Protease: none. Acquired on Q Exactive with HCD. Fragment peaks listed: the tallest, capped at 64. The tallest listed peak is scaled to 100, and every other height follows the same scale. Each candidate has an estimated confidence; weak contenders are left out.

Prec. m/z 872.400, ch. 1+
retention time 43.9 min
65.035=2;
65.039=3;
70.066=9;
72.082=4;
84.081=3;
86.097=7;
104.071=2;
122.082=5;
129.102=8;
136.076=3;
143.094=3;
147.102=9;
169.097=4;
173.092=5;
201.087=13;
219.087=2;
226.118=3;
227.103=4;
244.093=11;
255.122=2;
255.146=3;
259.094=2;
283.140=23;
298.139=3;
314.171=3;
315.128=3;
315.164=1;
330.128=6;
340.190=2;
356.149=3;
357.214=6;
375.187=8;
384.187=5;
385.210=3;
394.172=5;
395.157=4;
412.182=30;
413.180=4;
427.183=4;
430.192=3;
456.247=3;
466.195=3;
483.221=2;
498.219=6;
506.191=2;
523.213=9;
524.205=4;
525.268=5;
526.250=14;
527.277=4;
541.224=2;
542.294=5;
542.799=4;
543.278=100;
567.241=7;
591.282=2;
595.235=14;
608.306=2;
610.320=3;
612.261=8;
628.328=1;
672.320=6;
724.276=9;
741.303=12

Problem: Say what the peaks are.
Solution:
543.28	y5
412.18	EPAN internal
283.14	PAN internal
595.24	b6-NH3
526.25	y5-NH3
201.09	b2
741.30	b7
244.09	NE internal
70.07	immonium P
724.28	b7-NH3
375.19	y3
612.26	b6
86.10	immonium L/I
330.13	b3
498.22	b5
672.32	y6
525.27	y5-H2O
173.09	a2
169.10	PA internal
227.10	EP internal
427.18	b4
315.13	ANE internal
298.14	EPA internal
259.09	EE internal

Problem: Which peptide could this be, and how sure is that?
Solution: AEEPANEL
Confidence: almost certain, 99%

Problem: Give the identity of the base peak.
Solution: That's y5 at m/z 543.278, in other words the last 5 residues (PANEL), charge 1+.

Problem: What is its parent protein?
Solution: 5'-3' exonuclease PLD3 (PLD3, Q8IV08), residues 14 to 21.

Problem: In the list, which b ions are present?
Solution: b2, b3, b4, b5, b6 and b7.

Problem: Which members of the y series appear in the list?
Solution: y3, y5 and y6.